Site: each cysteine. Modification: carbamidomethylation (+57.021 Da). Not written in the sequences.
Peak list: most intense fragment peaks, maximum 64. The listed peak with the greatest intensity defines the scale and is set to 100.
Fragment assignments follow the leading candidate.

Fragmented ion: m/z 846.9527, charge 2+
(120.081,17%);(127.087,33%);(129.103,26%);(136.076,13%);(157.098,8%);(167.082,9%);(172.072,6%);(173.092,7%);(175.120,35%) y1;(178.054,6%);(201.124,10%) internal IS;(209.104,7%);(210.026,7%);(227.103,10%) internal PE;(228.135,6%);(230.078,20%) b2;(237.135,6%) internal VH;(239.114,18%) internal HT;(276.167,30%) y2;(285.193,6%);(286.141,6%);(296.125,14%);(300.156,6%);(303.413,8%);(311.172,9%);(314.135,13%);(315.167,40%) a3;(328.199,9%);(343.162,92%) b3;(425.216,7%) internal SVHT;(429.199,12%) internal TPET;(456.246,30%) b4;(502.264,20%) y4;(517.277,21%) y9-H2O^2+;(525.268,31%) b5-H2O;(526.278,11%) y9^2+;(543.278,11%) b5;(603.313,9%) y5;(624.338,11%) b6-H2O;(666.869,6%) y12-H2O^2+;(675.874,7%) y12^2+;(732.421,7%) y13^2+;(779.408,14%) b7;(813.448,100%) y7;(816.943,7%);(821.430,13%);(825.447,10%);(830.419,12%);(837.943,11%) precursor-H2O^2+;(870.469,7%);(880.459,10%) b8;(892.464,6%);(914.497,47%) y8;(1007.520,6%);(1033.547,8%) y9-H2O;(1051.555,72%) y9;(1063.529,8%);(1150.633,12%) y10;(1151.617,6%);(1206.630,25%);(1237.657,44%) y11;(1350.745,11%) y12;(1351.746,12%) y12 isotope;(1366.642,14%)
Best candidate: [Carbamyl]-ADIISVHTPLTPETR
Reliability: 0.85
Mass error: +3.9 ppm | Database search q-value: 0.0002 | From protein: D-3-phosphoglycerate dehydrogenase (serA, A0A0S4KUY6) | Protein's organism: Candidatus Nitrospira | Neutral mass: 1691.891 Da

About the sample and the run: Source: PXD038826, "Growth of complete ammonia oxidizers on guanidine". The sample was sourced from Candidatus Nitrospira inopinata. enzyme=trypsin. Acquisition: HCD on Q Exactive HF.